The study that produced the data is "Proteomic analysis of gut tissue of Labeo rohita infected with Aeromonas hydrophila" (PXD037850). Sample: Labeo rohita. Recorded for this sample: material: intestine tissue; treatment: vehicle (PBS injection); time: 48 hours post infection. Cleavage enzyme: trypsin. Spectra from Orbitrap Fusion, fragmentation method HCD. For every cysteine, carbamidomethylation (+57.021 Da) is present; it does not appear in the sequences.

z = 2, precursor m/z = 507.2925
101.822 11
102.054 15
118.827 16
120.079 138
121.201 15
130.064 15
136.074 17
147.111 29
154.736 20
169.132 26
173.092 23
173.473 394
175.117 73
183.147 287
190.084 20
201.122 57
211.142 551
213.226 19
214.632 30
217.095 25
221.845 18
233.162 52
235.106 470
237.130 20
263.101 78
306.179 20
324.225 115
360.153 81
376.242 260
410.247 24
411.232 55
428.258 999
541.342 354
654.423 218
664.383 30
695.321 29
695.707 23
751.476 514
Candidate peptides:
* DFPLIPVGR (99%)
Share of listed intensity explained: 83%
Backbone bonds with an ion: 5 of 8
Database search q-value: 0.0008
Neutral mass: 1012.570 Da
Stretches of unproven order: D1-F2, P6-G8
Fragment assignments: 175.117 is y(1) | 428.258 is y(4) | 214.632 is y(4)++ | 541.342 is y(5) | 654.423 is y(6) | 751.476 is y(7) | 376.242 is y(7)++ | 263.101 is b(2) | 360.153 is b(3) | 410.247 is y(4)-H2O | 411.232 is y(4)-NH3 | 235.106 is a(2) | 183.147 is int(PL-CO) | 211.142 is int(PL) | 324.225 is int(PLI) | 120.079 is F immonium